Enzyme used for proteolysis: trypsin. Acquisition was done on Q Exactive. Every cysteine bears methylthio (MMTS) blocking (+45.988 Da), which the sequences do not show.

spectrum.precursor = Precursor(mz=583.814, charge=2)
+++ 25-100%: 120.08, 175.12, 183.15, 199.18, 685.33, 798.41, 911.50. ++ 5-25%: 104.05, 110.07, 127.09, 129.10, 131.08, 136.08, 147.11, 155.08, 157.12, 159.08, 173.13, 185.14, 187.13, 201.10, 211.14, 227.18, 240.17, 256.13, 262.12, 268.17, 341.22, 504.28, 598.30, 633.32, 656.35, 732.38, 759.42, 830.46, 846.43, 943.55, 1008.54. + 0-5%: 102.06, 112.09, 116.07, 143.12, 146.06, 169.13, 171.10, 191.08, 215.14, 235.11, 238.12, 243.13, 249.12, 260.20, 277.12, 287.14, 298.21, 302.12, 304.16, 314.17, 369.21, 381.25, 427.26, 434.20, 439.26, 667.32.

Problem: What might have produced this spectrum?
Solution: TGPILSFFER
Probability: 0.99

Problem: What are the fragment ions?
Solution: 102.06: Imm-E; 112.09: Imm-R-NH3; 120.08: Imm-F; 127.09: int(GP-CO); 131.08: a2; 155.08: int(GP); 175.12: y1; 183.15: int(PI-CO); 199.18: int(IL-CO); 211.14: int(PI); 227.18: int(IL); 238.12: b3-H2O; 249.12: int(FE-CO); 256.13: b3; 268.17: int(GPI); 277.12: int(FE); 287.14: y2-NH3; 304.16: y2; 341.22: a4; 369.21: b4; 381.25: int(GPIL); 434.20: y3-NH3; 598.30: y4; 667.32: y5-H2O; 685.33: y5; 798.41: y6; 911.50: y7; 1008.54: y8

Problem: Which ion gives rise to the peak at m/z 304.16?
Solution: mz=304.16; ion=y2; description=the last 2 residues (ER), charge 1+

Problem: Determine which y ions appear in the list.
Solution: y1, y2, y4, y5, y6, y7 and y8.

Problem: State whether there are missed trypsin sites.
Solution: None were missed.